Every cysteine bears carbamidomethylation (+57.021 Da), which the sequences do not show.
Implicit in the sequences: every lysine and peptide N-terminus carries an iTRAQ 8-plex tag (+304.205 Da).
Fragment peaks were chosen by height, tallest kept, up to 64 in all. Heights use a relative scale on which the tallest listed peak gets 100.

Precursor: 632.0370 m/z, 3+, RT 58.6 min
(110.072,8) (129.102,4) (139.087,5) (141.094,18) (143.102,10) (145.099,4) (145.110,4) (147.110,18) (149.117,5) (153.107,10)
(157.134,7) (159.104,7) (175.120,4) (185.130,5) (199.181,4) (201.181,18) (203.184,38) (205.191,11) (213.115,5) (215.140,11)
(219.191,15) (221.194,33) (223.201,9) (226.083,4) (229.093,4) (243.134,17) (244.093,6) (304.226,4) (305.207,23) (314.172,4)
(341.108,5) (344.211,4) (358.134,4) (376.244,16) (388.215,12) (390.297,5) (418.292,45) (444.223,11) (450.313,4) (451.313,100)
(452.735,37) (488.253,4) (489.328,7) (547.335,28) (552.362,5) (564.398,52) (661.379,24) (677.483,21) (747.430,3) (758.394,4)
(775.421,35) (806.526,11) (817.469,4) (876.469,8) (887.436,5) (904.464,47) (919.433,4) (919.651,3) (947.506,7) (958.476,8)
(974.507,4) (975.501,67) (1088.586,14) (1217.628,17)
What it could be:
* LENNEALELLK: almost certain, 99%
Modifications: only the fixed ones
Elemental formula: C70[13C]14H144N20[15N]2O26
Precursor error: -7.4 ppm
Share of listed intensity explained: 59%
Backbone bonds with an ion: 10 of 10
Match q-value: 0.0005
Observed mass: 1893.089 Da
Cleavage: one end was not made by the enzyme
Residues whose order the peaks leave open: none
Fragment matches:
215.140	internal LE-CO
226.083	internal EN-H2O
229.093	internal NN
243.134	internal LE
244.093	internal EN
314.172	internal EAL
358.134	internal ENN
390.297	a1
418.292	b1
451.313	y1
547.335	b2
564.398	y2
661.379	b3
677.483	y3
747.430	a4
758.394	b4-NH3
775.421	b4
806.526	y4
876.469	a5
887.436	b5-NH3
904.464	b5
947.506	a6
958.476	b6-NH3
975.501	b6
1088.586	b7
1217.628	b8

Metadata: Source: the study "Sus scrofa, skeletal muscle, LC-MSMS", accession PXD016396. The origin of the sample is Sus scrofa domesticus. Enzymatic digestion was performed using trypsin. The measurements used Orbitrap Fusion as the mass spectrometer and HCD for fragmentation.